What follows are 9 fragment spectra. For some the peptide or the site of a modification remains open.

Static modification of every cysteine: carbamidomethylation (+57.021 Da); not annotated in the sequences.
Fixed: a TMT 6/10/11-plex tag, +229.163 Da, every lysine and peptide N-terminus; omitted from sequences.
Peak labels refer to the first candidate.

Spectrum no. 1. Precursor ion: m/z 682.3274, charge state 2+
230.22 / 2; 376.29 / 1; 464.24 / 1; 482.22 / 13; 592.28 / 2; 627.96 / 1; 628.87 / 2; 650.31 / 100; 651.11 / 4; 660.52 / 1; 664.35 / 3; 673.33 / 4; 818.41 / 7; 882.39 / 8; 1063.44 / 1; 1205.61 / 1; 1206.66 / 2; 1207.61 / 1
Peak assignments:
y4: 482.22
precursor-H2O²⁺: 673.33
b6: 882.39
Likeliest peptide: AYGVM(+15.99)DSGYR (75%)

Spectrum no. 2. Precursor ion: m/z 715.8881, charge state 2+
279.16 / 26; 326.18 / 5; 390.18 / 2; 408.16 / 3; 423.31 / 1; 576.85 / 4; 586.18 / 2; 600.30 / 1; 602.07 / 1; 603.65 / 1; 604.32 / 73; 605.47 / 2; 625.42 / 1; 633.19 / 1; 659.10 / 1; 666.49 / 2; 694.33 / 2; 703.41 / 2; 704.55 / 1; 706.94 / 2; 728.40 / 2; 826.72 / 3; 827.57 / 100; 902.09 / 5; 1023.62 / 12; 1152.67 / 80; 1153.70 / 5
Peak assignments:
y2: 279.16
y3: 408.16
y5: 604.32
y5 iso1: 605.47
b5: 728.40
b6: 827.57
b8: 1023.62
b9: 1152.67
b9 iso1: 1153.70
Likeliest peptide: AAVEQVPVEPY (99%)
Molecular formula: C63[13C]4H104N13[15N]O20; Intensity explained: 89%; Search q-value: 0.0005; Protein's organism: Rattus norvegicus

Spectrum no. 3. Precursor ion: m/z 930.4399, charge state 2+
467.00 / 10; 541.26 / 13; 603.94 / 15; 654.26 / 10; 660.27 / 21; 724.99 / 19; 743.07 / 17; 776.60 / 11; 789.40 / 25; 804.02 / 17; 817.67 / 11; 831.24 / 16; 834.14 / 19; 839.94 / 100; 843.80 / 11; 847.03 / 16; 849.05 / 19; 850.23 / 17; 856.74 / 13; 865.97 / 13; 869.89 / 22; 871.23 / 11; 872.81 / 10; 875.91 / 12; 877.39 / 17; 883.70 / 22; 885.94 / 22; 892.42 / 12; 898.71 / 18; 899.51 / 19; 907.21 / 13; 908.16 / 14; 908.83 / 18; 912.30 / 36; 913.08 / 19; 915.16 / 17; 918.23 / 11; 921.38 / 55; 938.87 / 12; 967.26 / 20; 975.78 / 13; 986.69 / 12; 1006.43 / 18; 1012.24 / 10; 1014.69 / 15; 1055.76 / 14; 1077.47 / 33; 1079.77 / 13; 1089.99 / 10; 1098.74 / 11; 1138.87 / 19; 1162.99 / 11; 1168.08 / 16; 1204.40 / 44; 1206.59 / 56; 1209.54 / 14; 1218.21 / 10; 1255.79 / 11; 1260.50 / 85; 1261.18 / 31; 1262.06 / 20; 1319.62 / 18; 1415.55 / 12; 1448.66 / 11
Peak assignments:
y4: 541.26
y5: 654.26
b5: 877.39
precursor-H2O²⁺: 921.38
b6: 1006.43
b7: 1077.47
b8: 1206.59
b9: 1319.62
b10: 1448.66
Likeliest peptide: YQDQLEAEIEETY (90%)
Molecular formula: C79[13C]4H123N16[15N]O31; Intensity explained: 18%; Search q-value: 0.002

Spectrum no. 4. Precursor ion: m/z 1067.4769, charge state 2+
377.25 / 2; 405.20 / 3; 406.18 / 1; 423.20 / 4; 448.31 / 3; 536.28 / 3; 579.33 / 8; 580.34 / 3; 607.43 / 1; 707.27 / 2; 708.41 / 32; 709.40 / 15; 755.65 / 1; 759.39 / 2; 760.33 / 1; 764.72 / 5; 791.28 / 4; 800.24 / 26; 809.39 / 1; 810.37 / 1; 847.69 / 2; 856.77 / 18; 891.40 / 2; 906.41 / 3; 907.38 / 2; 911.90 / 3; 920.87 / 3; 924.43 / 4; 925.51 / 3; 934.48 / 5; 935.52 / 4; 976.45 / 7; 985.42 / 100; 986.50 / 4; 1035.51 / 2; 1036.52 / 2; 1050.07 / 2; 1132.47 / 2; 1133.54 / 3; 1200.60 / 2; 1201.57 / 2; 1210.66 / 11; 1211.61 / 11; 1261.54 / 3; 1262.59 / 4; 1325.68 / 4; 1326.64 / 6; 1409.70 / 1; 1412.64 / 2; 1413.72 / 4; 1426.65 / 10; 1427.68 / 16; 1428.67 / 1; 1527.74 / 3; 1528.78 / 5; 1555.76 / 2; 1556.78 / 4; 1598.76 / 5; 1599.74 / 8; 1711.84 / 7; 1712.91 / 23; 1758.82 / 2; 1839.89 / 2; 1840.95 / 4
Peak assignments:
b1: 377.25
y3-H2O: 405.20
y3: 423.20
b2: 448.31
y4: 536.28
b3: 579.33
b3 iso1: 580.34
y5: 607.43
b4: 708.41
b4 iso1: 709.40
y7: 809.39
y8: 924.43
y8 iso1: 925.51
b6: 934.48
b6 iso1: 935.52
a7: 1035.51
b8: 1210.66
b9: 1325.68
b10: 1412.64
y12: 1426.65
b11: 1527.74
y13: 1555.76
b12: 1598.76
b13: 1711.84
b14: 1839.89
Likeliest peptide: FAMEPEEFDSDALQEF (99%)
Molecular formula: C93[13C]4H137N18[15N]O33S; Intensity explained: 32%; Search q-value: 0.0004; Protein's organism: Rattus norvegicus

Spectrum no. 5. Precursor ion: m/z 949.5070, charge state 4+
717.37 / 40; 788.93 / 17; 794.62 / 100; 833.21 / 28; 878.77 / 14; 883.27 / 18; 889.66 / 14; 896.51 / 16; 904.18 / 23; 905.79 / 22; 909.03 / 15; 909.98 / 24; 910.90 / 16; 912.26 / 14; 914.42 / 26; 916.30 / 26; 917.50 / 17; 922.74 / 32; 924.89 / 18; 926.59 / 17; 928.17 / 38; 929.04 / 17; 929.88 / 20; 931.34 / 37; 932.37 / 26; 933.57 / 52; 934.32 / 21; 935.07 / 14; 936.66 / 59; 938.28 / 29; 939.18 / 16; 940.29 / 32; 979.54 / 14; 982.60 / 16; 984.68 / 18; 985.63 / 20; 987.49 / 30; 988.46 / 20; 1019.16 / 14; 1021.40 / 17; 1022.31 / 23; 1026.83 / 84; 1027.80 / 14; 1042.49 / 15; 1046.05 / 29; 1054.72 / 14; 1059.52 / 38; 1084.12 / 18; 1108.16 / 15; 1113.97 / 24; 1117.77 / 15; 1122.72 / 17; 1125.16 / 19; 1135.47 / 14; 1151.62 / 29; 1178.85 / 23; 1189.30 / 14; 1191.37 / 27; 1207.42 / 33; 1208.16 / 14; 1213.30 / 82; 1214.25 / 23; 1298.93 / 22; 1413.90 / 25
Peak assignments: nothing assigned
Likeliest peptide: unknown

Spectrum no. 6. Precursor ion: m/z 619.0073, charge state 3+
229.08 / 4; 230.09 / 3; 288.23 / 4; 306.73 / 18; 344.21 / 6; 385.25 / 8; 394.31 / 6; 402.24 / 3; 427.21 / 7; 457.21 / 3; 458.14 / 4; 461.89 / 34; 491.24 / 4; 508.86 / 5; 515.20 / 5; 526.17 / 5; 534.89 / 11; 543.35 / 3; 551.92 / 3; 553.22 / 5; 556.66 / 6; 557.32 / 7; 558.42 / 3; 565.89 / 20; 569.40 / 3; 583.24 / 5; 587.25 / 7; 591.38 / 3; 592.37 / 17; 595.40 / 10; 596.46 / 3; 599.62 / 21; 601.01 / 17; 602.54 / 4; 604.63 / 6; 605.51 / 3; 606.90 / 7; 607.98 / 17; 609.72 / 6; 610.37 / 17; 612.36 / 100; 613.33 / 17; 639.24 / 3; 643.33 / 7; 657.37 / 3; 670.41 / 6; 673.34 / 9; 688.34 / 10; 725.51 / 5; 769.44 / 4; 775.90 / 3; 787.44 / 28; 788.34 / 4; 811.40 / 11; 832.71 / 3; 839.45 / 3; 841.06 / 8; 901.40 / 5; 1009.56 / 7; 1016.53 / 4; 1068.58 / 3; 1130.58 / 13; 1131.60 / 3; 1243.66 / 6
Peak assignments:
y2: 288.23
y5²⁺: 306.73
y3: 402.24
b7²⁺: 508.86
y9²⁺: 534.89
b8²⁺: 565.89
b3: 587.25
y5-NH3: 595.40
y5-NH3 iso1: 596.46
y5: 612.36
y5 iso1: 613.33
b4-H2O: 670.41
b4: 688.34
y6: 725.51
b5-H2O: 769.44
b5: 787.44
b5 iso1: 788.34
y7: 839.45
b13²⁺: 841.06
b6: 901.40
b7: 1016.53
y9: 1068.58
b8: 1130.58
b8 iso1: 1131.60
b9: 1243.66
Likeliest peptide: IDETVNDNIPLNLR (99%)
Molecular formula: C77[13C]4H136N21[15N]O27; Intensity explained: 51%; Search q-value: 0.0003; Protein's organism: Rattus norvegicus

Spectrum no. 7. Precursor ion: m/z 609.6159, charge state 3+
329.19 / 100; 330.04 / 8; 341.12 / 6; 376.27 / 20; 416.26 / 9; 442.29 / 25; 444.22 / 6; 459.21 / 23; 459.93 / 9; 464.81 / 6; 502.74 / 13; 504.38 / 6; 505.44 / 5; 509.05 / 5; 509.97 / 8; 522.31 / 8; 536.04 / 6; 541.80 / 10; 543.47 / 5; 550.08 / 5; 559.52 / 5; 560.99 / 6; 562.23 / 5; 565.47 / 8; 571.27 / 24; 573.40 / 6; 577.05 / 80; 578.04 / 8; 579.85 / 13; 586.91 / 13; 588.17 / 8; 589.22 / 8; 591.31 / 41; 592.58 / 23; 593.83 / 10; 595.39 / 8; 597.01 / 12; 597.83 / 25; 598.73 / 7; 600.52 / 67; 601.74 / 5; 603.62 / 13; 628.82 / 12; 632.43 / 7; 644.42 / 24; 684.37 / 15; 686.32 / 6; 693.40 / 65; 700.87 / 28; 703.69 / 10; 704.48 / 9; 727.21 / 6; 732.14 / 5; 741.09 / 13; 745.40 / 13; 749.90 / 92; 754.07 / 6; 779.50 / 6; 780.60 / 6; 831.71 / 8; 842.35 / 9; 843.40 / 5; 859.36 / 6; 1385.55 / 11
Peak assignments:
y3: 329.19
b2: 416.26
y4: 442.29
b7-H3PO4²⁺: 464.81
b8-H3PO4²⁺: 522.31
y9²⁺: 541.80
y5: 571.27
precursor-H3PO4³⁺: 577.05
b9-H3PO4²⁺: 579.85
y10-H2O²⁺: 589.22
precursor-H2O³⁺: 603.62
b9²⁺: 628.82
b4: 632.43
b10-H3PO4²⁺: 644.42
b10-H2O²⁺: 684.37
y6: 686.32
b10²⁺: 693.40
b11-H3PO4²⁺: 700.87
b11-H2O²⁺: 741.09
b5: 745.40
b11²⁺: 749.90
b6-NH3: 842.35
b6-NH3 iso1: 843.40
b6: 859.36
b10: 1385.55
Likeliest peptide: SVSEINS(+79.97)DDELPGR (98%)
Molecular formula: C69[13C]4H121N19[15N]O32P; Intensity explained: 58%; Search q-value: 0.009; Protein's organism: Rattus norvegicus

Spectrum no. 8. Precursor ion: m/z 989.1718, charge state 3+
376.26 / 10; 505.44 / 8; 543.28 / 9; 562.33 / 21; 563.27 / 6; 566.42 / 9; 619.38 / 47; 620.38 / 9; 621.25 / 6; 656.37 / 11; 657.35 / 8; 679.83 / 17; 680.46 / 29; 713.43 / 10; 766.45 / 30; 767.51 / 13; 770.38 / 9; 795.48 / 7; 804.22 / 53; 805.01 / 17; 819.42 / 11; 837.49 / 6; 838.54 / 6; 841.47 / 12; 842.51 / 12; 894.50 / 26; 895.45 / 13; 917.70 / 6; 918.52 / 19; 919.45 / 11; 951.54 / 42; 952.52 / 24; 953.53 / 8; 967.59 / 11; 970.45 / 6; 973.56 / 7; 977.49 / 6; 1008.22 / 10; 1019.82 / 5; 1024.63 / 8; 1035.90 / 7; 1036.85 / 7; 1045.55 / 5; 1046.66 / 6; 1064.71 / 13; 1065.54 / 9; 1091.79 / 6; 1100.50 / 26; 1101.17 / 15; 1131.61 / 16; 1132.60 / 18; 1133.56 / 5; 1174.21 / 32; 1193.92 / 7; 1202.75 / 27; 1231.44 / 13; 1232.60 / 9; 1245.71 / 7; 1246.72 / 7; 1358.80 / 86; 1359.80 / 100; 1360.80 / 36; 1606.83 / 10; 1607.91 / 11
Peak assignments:
y1: 376.26
y2: 505.44
y3: 562.33
y3 iso1: 563.27
b9²⁺: 566.42
y4: 619.38
y4 iso1: 620.38
b11²⁺: 680.46
y5: 766.45
y5 iso1: 767.51
b13-H2O²⁺: 770.38
y15²⁺: 804.22
b6: 819.42
y6: 837.49
b15-H2O²⁺: 842.51
y7: 894.50
y7 iso1: 895.45
b7: 918.52
b7 iso1: 919.45
y8: 951.54
y8 iso1: 952.52
y18²⁺: 967.59
b18²⁺: 1008.22
y19²⁺: 1024.63
y9-H2O: 1046.66
y9: 1064.71
y9 iso1: 1065.54
b21-H2O²⁺: 1091.79
b21²⁺: 1100.50
b9: 1131.61
b22²⁺: 1174.21
b23²⁺: 1202.75
b24²⁺: 1231.44
b11: 1359.80
b11 iso1: 1360.80
y15: 1606.83
y15 iso1: 1607.91
Likeliest peptide: GSDCGIVNVN(+0.98)IPTSGAEIGGAFGGEK (55%); else GSDCGIVN(+0.98)VNIPTSGAEIGGAFGGEK (15%)
Same sequence; the site is what is uncertain.

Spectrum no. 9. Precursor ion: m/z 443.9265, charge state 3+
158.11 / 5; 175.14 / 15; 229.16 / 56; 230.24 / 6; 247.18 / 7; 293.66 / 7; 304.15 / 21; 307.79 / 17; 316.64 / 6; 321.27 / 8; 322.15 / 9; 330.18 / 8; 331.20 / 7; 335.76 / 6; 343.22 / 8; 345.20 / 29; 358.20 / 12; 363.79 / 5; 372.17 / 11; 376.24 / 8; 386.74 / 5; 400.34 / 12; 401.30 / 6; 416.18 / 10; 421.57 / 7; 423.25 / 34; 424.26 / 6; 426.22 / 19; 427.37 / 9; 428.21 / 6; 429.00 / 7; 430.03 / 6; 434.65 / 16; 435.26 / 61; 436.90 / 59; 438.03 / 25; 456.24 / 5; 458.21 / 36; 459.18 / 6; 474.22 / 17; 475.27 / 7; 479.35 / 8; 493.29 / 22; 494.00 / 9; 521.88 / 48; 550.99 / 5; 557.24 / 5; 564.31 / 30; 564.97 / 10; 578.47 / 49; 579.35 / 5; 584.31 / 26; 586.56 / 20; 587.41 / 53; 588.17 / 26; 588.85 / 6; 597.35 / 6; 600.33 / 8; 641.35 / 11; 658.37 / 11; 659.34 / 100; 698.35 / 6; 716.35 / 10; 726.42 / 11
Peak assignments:
y1-NH3: 158.11
y1: 175.14
b3²⁺: 307.79
y3 or b1: 345.20
b4²⁺: 372.17
y7²⁺ or b5²⁺: 436.90
y4 or b2: 458.21
y8²⁺ or b6²⁺: 493.29
b8²⁺: 578.47
y5: 587.41
b3-NH3: 597.35
y6-H2O: 698.35
y6: 716.35
Likeliest peptide: DLRQ(+0.98)ELAVR (90%)
Molecular formula: C54[13C]4H101N16[15N]O18; Intensity explained: 29%; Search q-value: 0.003; Protein's organism: Rattus norvegicus

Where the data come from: The sample comes from Rattus norvegicus. Liver homogenised, or plasma depleted of six abundant proteins; SDS denaturation, TCEP/iodoacetamide, acetone precipitation, trypsin/LysC digest, TMT labelling, high-pH reversed-phase fractionation into 8 fractions; nanoLC C18 75 cm, Orbitrap Fusion Lumos SPS-MS3. Sample conditions: strain: Han Wistar (RjHan:WI); time: 12 weeks on diet; diet: CDAA and CSAA animals mixed in one TMT plex. The digestion used trypsin. Spectra were recorded on Orbitrap Fusion Lumos using CID fragmentation. Low-resolution MS/MS; allow 0.5 m/z on fragment masses.